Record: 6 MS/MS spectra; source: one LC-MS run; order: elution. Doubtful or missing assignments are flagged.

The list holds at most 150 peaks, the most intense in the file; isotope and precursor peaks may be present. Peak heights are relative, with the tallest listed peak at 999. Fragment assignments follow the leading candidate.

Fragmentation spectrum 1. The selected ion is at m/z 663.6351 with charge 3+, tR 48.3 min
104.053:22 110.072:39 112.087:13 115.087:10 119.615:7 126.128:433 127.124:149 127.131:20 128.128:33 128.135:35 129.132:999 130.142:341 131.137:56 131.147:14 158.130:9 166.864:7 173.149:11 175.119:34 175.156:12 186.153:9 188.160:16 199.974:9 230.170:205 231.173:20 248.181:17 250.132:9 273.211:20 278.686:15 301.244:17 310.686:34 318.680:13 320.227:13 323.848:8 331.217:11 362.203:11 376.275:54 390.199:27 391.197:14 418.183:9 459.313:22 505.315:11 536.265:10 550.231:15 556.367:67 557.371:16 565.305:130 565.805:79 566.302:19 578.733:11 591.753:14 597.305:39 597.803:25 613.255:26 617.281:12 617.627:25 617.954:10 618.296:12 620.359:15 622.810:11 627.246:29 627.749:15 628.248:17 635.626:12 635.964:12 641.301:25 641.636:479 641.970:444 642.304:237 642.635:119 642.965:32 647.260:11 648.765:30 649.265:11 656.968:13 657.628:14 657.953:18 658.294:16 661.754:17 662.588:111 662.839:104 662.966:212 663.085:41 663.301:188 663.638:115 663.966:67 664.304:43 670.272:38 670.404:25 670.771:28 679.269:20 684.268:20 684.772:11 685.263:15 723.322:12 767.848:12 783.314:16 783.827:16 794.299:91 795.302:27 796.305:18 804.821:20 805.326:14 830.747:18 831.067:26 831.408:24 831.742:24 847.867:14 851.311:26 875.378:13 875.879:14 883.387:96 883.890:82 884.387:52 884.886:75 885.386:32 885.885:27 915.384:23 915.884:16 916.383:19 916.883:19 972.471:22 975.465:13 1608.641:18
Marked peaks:
| m/z | ion |
|---|---|
| 376.28 | y1 |
| 620.36 | y3 |
| 310.69 | y3^2+ |
| 597.31 | y8^2+ |
| 390.20 | b1 |
| 550.23 | b2 |
| 679.27 | b3 |
| 794.30 | b4 |
| 851.31 | b5 |
| 627.25 | b8^2+ |
| 684.27 | b9^2+ |
| 459.31 | y2-64 |
| 556.37 | y3-64 |
| 278.69 | y3-64^2+ |
| 670.40 | y4-64 |
| 565.31 | y8-64^2+ |
| 362.20 | a1 |
| 641.64 | precursor-64^3+ |
| 656.97 | precursor-18^3+ |
| 662.97 | precursor^3+ |
| 104.05 | imm M |
| 112.09 | imm R-17 |
| 230.17 | tag ion |
| 126.13 | reporter ion |
| 127.12 | reporter ion |
| 127.13 | reporter ion |
| 128.13 | reporter ion |
| 128.14 | reporter ion |
| 129.13 | reporter ion |
| 130.14 | reporter ion |
| 131.14 | reporter ion |
| 131.15 | reporter ion |
| 231.17 | tag ion iso1 |
| 557.37 | y3-64 iso1 |
| 565.81 | y8-64^2+ iso1 |
| 566.30 | y8-64^2+ iso2 |
| 597.80 | y8^2+ iso1 |
| 627.75 | b8^2+ iso1 |
| 628.25 | b8^2+ iso2 |
| 641.97 | precursor-64^3+ iso1 |
| 642.30 | precursor-64^3+ iso2 |
| 642.64 | precursor-64^3+ iso3 |
| 663.30 | precursor^3+ iso1 |
| 663.64 | precursor^3+ iso2 |
| 684.77 | b9^2+ iso1 |
| 795.30 | b4 iso1 |
| 796.31 | b4 iso2 |
Call: (tmt)-C(cam)C(cam)EDGMRDNPM(ox)K(tmt) picked at isotope +2
Confidence: probable, 95%
Observed mass: 1987.883 Da (M+2 peak)

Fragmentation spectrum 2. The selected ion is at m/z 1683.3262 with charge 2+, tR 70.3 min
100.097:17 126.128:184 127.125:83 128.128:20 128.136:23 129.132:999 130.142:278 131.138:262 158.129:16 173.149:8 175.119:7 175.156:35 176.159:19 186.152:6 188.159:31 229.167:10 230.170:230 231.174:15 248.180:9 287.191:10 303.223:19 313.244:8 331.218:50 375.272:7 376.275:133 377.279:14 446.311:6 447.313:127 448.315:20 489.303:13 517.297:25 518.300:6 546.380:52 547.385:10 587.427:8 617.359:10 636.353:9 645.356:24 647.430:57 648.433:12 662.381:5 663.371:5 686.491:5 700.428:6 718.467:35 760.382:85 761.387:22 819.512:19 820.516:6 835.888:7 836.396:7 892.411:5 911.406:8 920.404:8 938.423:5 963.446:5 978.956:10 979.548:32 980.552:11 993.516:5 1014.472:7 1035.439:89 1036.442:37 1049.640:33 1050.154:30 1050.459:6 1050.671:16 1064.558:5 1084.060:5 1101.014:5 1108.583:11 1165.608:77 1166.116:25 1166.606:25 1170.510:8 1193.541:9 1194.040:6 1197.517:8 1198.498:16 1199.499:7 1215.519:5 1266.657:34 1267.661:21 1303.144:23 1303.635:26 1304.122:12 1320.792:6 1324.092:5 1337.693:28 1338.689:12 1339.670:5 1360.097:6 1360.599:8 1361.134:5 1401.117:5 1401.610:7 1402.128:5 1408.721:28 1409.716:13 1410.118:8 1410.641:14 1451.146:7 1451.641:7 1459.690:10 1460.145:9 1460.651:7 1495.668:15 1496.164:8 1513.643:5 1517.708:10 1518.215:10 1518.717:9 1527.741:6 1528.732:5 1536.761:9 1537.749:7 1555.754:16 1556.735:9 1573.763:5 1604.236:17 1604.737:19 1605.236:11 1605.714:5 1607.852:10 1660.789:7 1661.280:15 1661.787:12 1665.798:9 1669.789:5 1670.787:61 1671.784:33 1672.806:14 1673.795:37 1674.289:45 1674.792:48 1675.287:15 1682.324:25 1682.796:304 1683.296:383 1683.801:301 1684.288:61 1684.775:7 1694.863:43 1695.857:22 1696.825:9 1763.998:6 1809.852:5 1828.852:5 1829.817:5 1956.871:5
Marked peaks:
| m/z | ion |
|---|---|
| 376.28 | y1 |
| 447.31 | y2 |
| 546.38 | y3 |
| 647.43 | y4 |
| 718.47 | y5 |
| 819.51 | y6 |
| 979.55 | y7 |
| 1108.58 | y8 |
| 1165.61 | y9 |
| 1266.66 | y10 |
| 1337.69 | y11 |
| 1408.72 | y12 |
| 1536.76 | y13 |
| 1607.85 | y14 |
| 1694.86 | y15 |
| 1809.85 | y16 |
| 1084.06 | y17^2+ |
| 1303.14 | y20^2+ |
| 1517.71 | y23^2+ |
| 331.22 | b1 |
| 517.30 | b2 |
| 645.36 | b3 |
| 760.38 | b4 |
| 920.40 | b5 |
| 1035.44 | b6 |
| 1198.50 | b7 |
| 1555.75 | b8 |
| 1670.79 | b9 |
| 1828.85 | b11 |
| 978.96 | b12^2+ |
| 1014.47 | b13^2+ |
| 1193.54 | b17^2+ |
| 1324.09 | b19^2+ |
| 1410.12 | b21^2+ |
| 1459.69 | b22^2+ |
| 1401.12 | b21-18^2+ |
| 303.22 | a1 |
| 489.30 | a2 |
| 617.36 | a3 |
| 892.41 | a5 |
| 1170.51 | a7 |
| 1673.80 | precursor-18^2+ |
| 636.35 | DYK(tmt) internal |
| 230.17 | tag ion |
| 126.13 | reporter ion |
| 127.13 | reporter ion |
| 128.13 | reporter ion |
| 128.14 | reporter ion |
| 129.13 | reporter ion |
| 130.14 | reporter ion |
| 131.14 | reporter ion |
| 231.17 | tag ion iso1 |
| 377.28 | y1 iso1 |
| 448.32 | y2 iso1 |
| 518.30 | b2 iso1 |
| 547.39 | y3 iso1 |
| 648.43 | y4 iso1 |
| 761.39 | b4 iso1 |
| 820.52 | y6 iso1 |
| 980.55 | y7 iso1 |
| 1036.44 | b6 iso1 |
| 1166.61 | y9 iso1 |
| 1194.04 | b17^2+ iso1 |
| 1199.50 | b7 iso1 |
| 1267.66 | y10 iso1 |
| 1303.64 | y20^2+ iso1 |
| 1338.69 | y11 iso1 |
| 1401.61 | b21-18^2+ iso1 |
| 1409.72 | y12 iso1 |
| 1518.22 | y23^2+ iso1 |
| 1518.72 | y23^2+ iso2 |
| 1671.78 | b9 iso1 |
| 1674.29 | precursor-18^2+ iso1 |
| 1674.79 | precursor-18^2+ iso2 |
| 1675.29 | precursor-18^2+ iso3 |
| 1695.86 | y15 iso1 |
Call: (tmt)-TWQDC(cam)DYK(tmt)DSAQAATGEC(cam)TATVAK(tmt) picked at isotope +1
Confidence: secure, 99%
Observed mass: 3364.638 Da (M+1 peak)

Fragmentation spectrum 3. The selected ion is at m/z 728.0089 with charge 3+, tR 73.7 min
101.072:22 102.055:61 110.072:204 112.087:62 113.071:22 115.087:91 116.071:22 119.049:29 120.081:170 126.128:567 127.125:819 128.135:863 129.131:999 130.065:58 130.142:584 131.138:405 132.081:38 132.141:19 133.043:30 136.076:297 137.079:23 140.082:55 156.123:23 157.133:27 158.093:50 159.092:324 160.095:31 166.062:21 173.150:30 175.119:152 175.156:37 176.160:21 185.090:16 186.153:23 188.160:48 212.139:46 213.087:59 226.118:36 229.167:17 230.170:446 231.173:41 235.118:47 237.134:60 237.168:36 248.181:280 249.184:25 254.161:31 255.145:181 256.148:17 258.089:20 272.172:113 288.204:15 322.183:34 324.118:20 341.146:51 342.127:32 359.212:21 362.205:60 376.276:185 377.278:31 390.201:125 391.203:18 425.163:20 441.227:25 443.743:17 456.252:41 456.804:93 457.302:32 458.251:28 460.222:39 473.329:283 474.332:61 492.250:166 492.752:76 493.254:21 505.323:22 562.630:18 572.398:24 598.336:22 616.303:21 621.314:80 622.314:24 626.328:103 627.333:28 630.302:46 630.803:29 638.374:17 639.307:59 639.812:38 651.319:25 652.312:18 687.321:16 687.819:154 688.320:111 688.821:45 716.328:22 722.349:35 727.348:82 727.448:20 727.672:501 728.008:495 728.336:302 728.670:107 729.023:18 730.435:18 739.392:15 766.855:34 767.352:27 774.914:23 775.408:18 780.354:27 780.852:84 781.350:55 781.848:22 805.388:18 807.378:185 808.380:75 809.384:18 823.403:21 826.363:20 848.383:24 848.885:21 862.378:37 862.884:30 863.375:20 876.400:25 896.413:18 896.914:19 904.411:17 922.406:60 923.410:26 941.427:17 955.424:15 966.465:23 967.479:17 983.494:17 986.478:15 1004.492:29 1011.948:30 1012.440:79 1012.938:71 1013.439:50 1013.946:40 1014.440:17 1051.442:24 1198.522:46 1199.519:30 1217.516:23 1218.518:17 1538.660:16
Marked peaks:
| m/z | ion |
|---|---|
| 175.12 | y1 |
| 272.17 | y2 |
| 458.25 | y3 |
| 621.31 | y4 |
| 807.38 | y6 |
| 922.41 | y7 |
| 1051.44 | y8 |
| 1198.52 | y9 |
| 1538.66 | y12 |
| 896.41 | y14^2+ |
| 390.20 | b1 |
| 322.18 | b3^2+ |
| 983.49 | b6 |
| 492.25 | b6^2+ |
| 630.30 | b8^2+ |
| 687.82 | b9^2+ |
| 716.33 | b10^2+ |
| 780.85 | b11^2+ |
| 862.38 | b12^2+ |
| 955.42 | b13^2+ |
| 158.09 | y1-17 |
| 254.16 | y2-18 |
| 255.15 | y2-17 |
| 441.23 | y3-17 |
| 626.33 | b3-17 |
| 966.47 | b6-17 |
| 362.21 | a1 |
| 727.67 | precursor^3+ |
| 226.12 | PQ internal |
| 341.15 | PQD internal |
| 101.07 | imm Q |
| 102.06 | imm E |
| 112.09 | imm R-17 |
| 120.08 | imm F |
| 133.04 | imm C(cam) |
| 136.08 | imm Y |
| 159.09 | imm W |
| 230.17 | tag ion |
| 126.13 | reporter ion |
| 127.13 | reporter ion |
| 128.14 | reporter ion |
| 129.13 | reporter ion |
| 130.14 | reporter ion |
| 131.14 | reporter ion |
| 132.14 | reporter ion iso1 |
| 137.08 | imm Y iso1 |
| 160.10 | imm W iso1 |
| 231.17 | tag ion iso1 |
| 256.15 | y2-17 iso1 |
| 391.20 | b1 iso1 |
| 492.75 | b6^2+ iso1 |
| 493.25 | b6^2+ iso2 |
| 622.31 | y4 iso1 |
| 627.33 | b3-17 iso1 |
| 630.80 | b8^2+ iso1 |
| 688.32 | b9^2+ iso1 |
| 688.82 | b9^2+ iso2 |
| 728.01 | precursor^3+ iso1 |
| 728.34 | precursor^3+ iso2 |
| 728.67 | precursor^3+ iso3 |
| 781.35 | b11^2+ iso1 |
| 781.85 | b11^2+ iso2 |
| 808.38 | y6 iso1 |
| 809.38 | y6 iso2 |
| 862.88 | b12^2+ iso1 |
| 896.91 | y14^2+ iso1 |
| 923.41 | y7 iso1 |
| 1199.52 | y9 iso1 |
Call: (tmt)-C(cam)PRPQDFEN(deam)GEYWPR picked at isotope +1
Confidence: probable, 90%
Observed mass: 2181.005 Da (M+1 peak)

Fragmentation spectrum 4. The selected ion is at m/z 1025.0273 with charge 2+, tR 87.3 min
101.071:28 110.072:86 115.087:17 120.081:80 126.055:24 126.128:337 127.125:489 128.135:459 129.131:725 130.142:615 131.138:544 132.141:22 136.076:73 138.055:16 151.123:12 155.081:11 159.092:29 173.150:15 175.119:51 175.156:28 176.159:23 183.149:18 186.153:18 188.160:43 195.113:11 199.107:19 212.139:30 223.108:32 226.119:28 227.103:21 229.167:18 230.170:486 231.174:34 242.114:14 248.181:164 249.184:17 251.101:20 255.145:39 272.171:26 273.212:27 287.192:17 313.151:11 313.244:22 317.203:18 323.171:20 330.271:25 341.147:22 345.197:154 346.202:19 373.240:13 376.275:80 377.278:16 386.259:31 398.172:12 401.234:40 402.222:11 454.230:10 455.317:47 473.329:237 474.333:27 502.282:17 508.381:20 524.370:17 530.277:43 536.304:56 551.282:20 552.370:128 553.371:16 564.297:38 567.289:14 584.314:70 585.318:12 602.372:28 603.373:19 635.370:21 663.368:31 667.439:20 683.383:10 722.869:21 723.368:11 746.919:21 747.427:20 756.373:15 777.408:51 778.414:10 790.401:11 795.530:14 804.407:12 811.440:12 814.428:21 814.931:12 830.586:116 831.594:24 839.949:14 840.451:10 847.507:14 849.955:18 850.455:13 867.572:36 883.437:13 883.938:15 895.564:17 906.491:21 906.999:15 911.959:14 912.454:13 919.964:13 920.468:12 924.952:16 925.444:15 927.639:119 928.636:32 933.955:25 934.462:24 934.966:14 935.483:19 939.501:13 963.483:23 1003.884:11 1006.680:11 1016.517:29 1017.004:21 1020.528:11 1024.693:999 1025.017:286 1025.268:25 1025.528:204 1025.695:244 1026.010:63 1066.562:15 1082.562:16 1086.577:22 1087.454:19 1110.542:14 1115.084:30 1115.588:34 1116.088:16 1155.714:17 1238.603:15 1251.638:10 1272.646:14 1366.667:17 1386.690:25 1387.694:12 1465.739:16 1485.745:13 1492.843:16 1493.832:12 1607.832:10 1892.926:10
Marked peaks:
| m/z | ion |
|---|---|
| 175.12 | y1 |
| 272.17 | y2 |
| 584.31 | y6 |
| 683.38 | y7 |
| 811.44 | y8 |
| 939.50 | y9 |
| 1086.58 | y10 |
| 1272.65 | y11 |
| 1386.69 | y12 |
| 1485.75 | y13 |
| 287.19 | b1 |
| 401.23 | b2 |
| 564.30 | b3 |
| 663.37 | b4 |
| 777.41 | b5 |
| 963.48 | b6 |
| 1110.54 | b7 |
| 1238.60 | b8 |
| 1366.67 | b9 |
| 1465.74 | b10 |
| 255.15 | y2-17 |
| 567.29 | y6-17 |
| 373.24 | a2 |
| 536.30 | a3 |
| 635.37 | a4 |
| 1082.56 | a7 |
| 1016.52 | precursor-17^2+ |
| 242.11 | PGS internal |
| 313.15 | PGSA internal |
| 101.07 | imm Q |
| 120.08 | imm F |
| 136.08 | imm Y |
| 159.09 | imm W |
| 230.17 | tag ion |
| 126.13 | reporter ion |
| 127.13 | reporter ion |
| 128.14 | reporter ion |
| 129.13 | reporter ion |
| 130.14 | reporter ion |
| 131.14 | reporter ion |
| 132.14 | reporter ion iso1 |
| 231.17 | tag ion iso1 |
| 585.32 | y6 iso1 |
| 778.41 | b5 iso1 |
| 1387.69 | y12 iso1 |
Call: (tmt)-GNYVNWFQQVPGSAPR
Confidence: favoured, 75%
Runners-up: another sequence or form, outside chance, 25%
Observed mass: 2048.040 Da

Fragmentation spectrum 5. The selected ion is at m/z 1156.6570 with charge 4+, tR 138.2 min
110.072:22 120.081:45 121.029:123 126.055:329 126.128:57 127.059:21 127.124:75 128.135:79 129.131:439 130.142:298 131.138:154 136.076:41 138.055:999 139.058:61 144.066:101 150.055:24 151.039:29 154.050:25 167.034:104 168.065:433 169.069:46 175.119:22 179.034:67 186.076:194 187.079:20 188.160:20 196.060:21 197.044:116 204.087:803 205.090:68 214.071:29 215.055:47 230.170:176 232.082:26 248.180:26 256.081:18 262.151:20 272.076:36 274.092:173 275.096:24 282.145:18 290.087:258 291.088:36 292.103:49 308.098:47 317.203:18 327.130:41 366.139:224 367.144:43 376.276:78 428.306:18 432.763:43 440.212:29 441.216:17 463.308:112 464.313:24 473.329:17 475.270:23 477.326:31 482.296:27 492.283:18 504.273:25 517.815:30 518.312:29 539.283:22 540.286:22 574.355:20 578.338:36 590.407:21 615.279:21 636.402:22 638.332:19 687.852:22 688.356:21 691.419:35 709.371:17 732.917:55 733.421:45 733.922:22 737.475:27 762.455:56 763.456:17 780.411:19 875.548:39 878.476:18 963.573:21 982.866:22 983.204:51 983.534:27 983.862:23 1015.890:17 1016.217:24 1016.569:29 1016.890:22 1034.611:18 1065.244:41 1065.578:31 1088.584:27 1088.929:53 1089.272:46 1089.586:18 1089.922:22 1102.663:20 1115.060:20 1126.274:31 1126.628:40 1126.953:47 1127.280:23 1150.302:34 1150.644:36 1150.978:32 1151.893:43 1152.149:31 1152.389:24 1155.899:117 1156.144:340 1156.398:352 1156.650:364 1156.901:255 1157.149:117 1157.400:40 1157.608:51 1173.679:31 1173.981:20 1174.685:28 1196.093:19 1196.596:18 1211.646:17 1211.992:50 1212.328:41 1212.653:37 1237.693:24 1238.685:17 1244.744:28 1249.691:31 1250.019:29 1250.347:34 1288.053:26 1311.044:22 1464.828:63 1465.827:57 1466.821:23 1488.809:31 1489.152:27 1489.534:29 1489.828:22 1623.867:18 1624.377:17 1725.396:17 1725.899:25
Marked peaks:
| m/z | ion |
|---|---|
| 376.28 | y1 |
| 463.31 | y2 |
| 578.34 | y3 |
| 691.42 | y4 |
| 762.46 | y5 |
| 875.55 | y6 |
| 1102.66 | y8 |
| 1244.74 | y10 |
| 317.20 | b1 |
| 475.27 | b3 |
| 638.33 | b4 |
| 709.37 | b5 |
| 780.41 | b6 |
| 687.85 | b10^2+ |
| 1196.09 | b19^2+ |
| 982.87 | b22^3+ |
| 1015.89 | b23^3+ |
| 1088.58 | b25^3+ |
| 1126.27 | b26^3+ |
| 1211.65 | b29^3+ |
| 1623.87 | b25-17^2+ |
| 1155.90 | precursor^4+ |
| 120.08 | imm F |
| 136.08 | imm Y |
| 230.17 | tag ion |
| 126.13 | reporter ion |
| 127.12 | reporter ion |
| 128.14 | reporter ion |
| 129.13 | reporter ion |
| 130.14 | reporter ion |
| 131.14 | reporter ion |
| 464.31 | y2 iso1 |
| 688.36 | b10^2+ iso1 |
| 763.46 | y5 iso1 |
| 983.20 | b22^3+ iso1 |
| 983.53 | b22^3+ iso2 |
| 983.86 | b22^3+ iso3 |
| 1016.22 | b23^3+ iso1 |
| 1156.14 | precursor^4+ iso1 |
| 1156.40 | precursor^4+ iso2 |
| 1156.65 | precursor^4+ iso3 |
| 1196.60 | b19^2+ iso1 |
| 1624.38 | b25-17^2+ iso1 |
Call: (tmt)-SSAYAAFQYRPPSTWLTAYVVK(tmt)VFALAANLIAIDSK(tmt) picked at isotope +3
Confidence: probable, 90%
Observed mass: 4622.599 Da (M+3 peak)

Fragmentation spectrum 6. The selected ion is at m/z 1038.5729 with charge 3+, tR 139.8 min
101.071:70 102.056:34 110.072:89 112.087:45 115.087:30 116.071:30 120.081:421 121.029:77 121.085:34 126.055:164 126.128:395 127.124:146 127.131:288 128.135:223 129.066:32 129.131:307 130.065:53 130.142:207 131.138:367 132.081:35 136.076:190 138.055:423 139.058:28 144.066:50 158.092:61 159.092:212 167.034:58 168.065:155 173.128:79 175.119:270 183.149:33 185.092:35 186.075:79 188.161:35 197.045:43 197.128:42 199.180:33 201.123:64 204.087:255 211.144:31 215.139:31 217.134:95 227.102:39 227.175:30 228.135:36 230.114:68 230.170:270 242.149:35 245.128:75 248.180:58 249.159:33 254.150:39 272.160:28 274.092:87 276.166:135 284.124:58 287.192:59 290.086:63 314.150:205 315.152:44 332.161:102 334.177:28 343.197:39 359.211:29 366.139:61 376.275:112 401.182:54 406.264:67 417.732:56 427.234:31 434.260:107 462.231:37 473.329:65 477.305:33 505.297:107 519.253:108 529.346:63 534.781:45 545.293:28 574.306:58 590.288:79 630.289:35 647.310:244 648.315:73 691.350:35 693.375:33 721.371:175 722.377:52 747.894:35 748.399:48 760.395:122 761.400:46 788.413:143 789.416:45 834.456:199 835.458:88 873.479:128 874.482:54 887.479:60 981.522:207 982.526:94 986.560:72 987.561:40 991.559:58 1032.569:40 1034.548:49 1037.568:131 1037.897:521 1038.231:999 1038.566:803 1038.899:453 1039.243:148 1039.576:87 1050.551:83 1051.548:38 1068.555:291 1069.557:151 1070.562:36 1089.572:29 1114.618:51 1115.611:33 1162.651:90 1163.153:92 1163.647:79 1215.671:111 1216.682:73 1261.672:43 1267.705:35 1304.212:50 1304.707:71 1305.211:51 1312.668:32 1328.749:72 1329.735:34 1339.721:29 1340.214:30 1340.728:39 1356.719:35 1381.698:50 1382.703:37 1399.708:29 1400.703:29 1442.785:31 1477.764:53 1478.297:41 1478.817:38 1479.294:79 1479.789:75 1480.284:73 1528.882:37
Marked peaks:
| m/z | ion |
|---|---|
| 175.12 | y1 |
| 276.17 | y2 |
| 462.23 | y4 |
| 519.25 | y5 |
| 590.29 | y6 |
| 647.31 | y7 |
| 760.40 | y8 |
| 873.48 | y9 |
| 986.56 | y10 |
| 1114.62 | y11 |
| 1215.67 | y12 |
| 1328.75 | y13 |
| 1528.88 | y15 |
| 359.21 | b1 |
| 574.31 | b3 |
| 721.37 | b4 |
| 834.46 | b5 |
| 981.52 | b6 |
| 1068.56 | b7 |
| 1312.67 | b9 |
| 1399.71 | b10 |
| 158.09 | y1-17 |
| 630.29 | y7-17 |
| 1050.55 | b7-18 |
| 1381.70 | b10-18 |
| 693.38 | a4 |
| 1037.90 | precursor^3+ |
| 242.15 | LGA internal |
| 254.15 | SIA-18 internal |
| 272.16 | SIA internal |
| 314.15 | FSP-18 internal |
| 332.16 | FSP internal |
| 343.20 | LTQ internal |
| 101.07 | imm Q |
| 102.06 | imm E |
| 112.09 | imm R-17 |
| 120.08 | imm F |
| 230.17 | tag ion |
| 126.13 | reporter ion |
| 127.12 | reporter ion |
| 127.13 | reporter ion |
| 128.14 | reporter ion |
| 129.13 | reporter ion |
| 130.14 | reporter ion |
| 131.14 | reporter ion |
| 121.09 | imm F iso1 |
| 315.15 | FSP-18 internal iso1 |
| 648.32 | y7 iso1 |
| 722.38 | b4 iso1 |
| 761.40 | y8 iso1 |
| 835.46 | b5 iso1 |
| 874.48 | y9 iso1 |
| 982.53 | b6 iso1 |
| 987.56 | y10 iso1 |
| 1038.23 | precursor^3+ iso1 |
| 1038.57 | precursor^3+ iso2 |
| 1038.90 | precursor^3+ iso3 |
| 1051.55 | b7-18 iso1 |
| 1069.56 | b7 iso1 |
| 1070.56 | b7 iso2 |
| 1216.68 | y12 iso1 |
| 1382.70 | b10-18 iso1 |
| 1400.70 | b10 iso1 |
Call: (tmt)-ETNFIFSPFSIASLLTQILLGAGGETR picked at isotope +2
Confidence: secure, 99%
Observed mass: 3112.697 Da (M+2 peak)

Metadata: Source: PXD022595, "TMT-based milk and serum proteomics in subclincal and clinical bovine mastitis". The sample material stems from Bos taurus. Sample conditions: material: serum. The peptides result from digestion with trypsin. Instrument | Q Exactive.